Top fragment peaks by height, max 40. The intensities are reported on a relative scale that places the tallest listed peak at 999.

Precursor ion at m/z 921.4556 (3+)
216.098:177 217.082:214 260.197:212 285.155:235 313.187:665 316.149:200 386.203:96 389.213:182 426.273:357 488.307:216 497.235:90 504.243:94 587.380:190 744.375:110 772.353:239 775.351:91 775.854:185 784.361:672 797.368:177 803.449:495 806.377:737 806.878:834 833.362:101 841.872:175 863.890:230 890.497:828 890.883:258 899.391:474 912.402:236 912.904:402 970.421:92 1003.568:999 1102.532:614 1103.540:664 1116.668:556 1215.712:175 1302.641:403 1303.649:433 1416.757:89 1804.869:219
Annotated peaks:
| m/z | ion |
|---|---|
| 260.197 | y2 |
| 285.155 | b3 |
| 316.149 | SEV internal |
| 386.203 | b4 |
| 488.307 | y4 |
| 497.235 | b5-H2O |
| 587.380 | y5 |
| 772.353 | b7 |
| 803.449 | y7 |
| 890.497 | y8 |
| 970.421 | b9-H2O |
| 1003.568 | y9 |
| 1116.668 | y10 |
| 1215.712 | y11 |
| 1303.649 | y23++ |
Candidate sequences:
  GVQTEQESEQSQSEVIISSEVDILK	99%
Intensity explained: 38% | Backbone bonds with an ion: 12 of 24 | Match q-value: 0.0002

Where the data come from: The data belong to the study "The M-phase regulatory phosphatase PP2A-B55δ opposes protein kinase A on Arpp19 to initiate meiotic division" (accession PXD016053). Derived from Xenopus laevis. The digest was prepared with trypsin. Acquisition instrument: Q Exactive Plus.